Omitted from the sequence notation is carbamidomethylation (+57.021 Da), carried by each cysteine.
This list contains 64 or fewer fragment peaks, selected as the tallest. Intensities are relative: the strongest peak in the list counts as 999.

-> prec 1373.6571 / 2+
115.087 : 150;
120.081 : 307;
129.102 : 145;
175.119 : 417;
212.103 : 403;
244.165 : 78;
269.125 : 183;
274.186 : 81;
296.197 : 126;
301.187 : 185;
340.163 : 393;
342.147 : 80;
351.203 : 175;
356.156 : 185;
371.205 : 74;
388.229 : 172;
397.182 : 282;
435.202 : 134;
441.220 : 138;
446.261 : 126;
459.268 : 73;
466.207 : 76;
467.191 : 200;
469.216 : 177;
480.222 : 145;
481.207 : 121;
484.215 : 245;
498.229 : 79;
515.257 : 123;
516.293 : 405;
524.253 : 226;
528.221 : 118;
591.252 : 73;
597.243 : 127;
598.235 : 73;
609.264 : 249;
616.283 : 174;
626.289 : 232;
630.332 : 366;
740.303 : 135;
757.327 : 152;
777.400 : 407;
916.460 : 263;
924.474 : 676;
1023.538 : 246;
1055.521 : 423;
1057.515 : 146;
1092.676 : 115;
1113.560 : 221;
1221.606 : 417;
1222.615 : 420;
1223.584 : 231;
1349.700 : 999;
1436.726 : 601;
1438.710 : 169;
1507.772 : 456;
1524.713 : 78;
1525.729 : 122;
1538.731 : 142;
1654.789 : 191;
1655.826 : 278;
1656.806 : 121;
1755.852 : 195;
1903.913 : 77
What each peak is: 175.119 y1 +R; 274.186 y2 +V; 388.229 y3 +N; 459.268 y4 +A; 516.293 y5 +G; 630.332 y6 +N; 777.400 y7 +F; 924.474 y8 +F; 1023.538 y9 +V; 1349.700 y12 +PTQ; 1436.726 y13 +S; 1507.772 y14 +A; 498.229 b6; 626.289 b7 +Q; 757.327 b8 +M; 371.205 y3-NH3; 1221.606 y22-H2O²⁺; 212.103 b3-H2O; 269.125 b4-H2O; 480.222 b6-H2O; 481.207 b6-NH3; 609.264 b7-NH3; 740.303 b8-NH3; 115.087 a2; 340.163 internal PNQ; 356.156 internal SGPN; 397.182 internal GPNQ; 466.207 internal FFNG; 120.081 imm. F
Ranking:
* AASGPNQMSFTFASPTQVFFNGANVR [99%]
Theoretical neutral mass: 2745.2969 Da
Error: +1.0 ppm
Explained intensity: 59%
Protein match: ATP synthase F(1) complex subunit delta, mitochondrial (ATP5F1D, P30049)

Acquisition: In terms of species, the sample is from Homo sapiens. Brain homogenized in SDS buffer, ultracentrifuged; pellet solubilized in formic acid; reduced, alkylated, trypsin digested; ERLIC (amine column) fractionation into ~26 fractions; nano C18 LC on Q Exactive, data-dependent HCD top10. Sample details: run type: fraction series; material: post-mortem brain tissue; clinical group: dementia; fraction: ERLIC fraction 04. Fragmentation: HCD.